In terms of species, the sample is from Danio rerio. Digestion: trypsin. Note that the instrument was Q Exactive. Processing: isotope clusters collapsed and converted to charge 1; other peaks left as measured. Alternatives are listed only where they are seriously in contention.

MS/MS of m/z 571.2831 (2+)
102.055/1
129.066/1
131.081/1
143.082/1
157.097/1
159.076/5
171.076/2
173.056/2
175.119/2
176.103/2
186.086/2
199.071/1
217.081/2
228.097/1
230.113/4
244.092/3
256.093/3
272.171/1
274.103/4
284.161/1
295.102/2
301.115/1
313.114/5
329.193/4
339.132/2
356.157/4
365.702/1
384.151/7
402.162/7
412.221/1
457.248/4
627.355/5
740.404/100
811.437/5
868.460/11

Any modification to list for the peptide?
Yes, as follows: oxidation on P6.

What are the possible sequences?
GDTGAP[Oxidation]GLQGPR
Match probability: 0.90

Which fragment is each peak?
175.119 -> y1, 272.171 -> y2, 329.193 -> y3, 457.248 -> y4, 627.355 -> y6, 740.404 -> y7, 811.437 -> y8, 868.460 -> y9, 173.056 -> b2, 274.103 -> b3, 402.162 -> b5, 256.093 -> b3-H2O, 313.114 -> b4-H2O, 384.151 -> b5-H2O, 129.066 -> int. GA, 131.081 -> int. TG-CO, 143.082 -> int. P[Oxidation]G-CO, 159.076 -> int. TG, 171.076 -> int. P[Oxidation]G, 186.086 -> int. QG, 199.071 -> int. DT-H2O, 217.081 -> int. DT, 230.113 -> int. TGA, 284.161 -> int. P[Oxidation]GL, 412.221 -> int. P[Oxidation]GLQ

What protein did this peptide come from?
Collagen type X alpha 1 (col10a1a, A2RQR3), residues 115 to 126.

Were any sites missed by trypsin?
Zero missed sites.